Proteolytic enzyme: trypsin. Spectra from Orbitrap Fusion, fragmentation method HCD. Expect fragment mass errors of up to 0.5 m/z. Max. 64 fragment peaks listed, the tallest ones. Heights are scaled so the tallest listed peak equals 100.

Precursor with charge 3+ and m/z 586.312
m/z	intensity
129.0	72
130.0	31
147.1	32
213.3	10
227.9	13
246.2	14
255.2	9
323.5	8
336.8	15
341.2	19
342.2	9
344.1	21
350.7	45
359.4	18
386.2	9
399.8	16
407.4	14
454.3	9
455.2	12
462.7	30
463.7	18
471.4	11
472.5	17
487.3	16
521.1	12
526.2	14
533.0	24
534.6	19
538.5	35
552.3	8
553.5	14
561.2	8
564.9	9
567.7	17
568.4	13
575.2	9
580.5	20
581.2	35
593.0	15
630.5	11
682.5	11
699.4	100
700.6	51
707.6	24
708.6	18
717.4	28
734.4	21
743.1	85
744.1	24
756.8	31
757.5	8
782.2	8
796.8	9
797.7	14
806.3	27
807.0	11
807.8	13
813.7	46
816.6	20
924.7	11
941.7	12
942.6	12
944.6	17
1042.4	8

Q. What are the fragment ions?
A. y1+ +K (147.1), y2+ +V (246.2), y4+ +KI (487.3), y6+ +PD (699.4), y7+ +N (813.7), y7++ (407.4), y8+ +Q (941.7), y8++ (471.4), y11++ +GSV (593.0), y13++ +DN (707.6), y14++ +A (743.1), y15++ +K (807.0), y15+++ (538.5), y16+++ +S (567.7), b4+ (344.1), b7+ +DNG (630.5), b8+ +S (717.4), b9+ +V (816.6), b10+ +Q (944.6), b15++ (756.8), b16++ +V (806.3), y6-NH3+ (682.5), b3-H2O+ (255.2), b9-H2O++ (399.8), y3+ or b8++ (359.4), y9++ or b11-H2O++ (521.1), p-H2O+++ (580.5), y6+ isotope (700.6)

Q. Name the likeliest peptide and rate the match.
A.
* GSKADNGSVQNPDKIVK (prob. 99%)

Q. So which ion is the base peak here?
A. What appears at m/z 699.4 is y6+, namely the last 6 residues (PDKIVK), charge 1+.

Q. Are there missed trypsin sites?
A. 2 missed: after K3 and K14.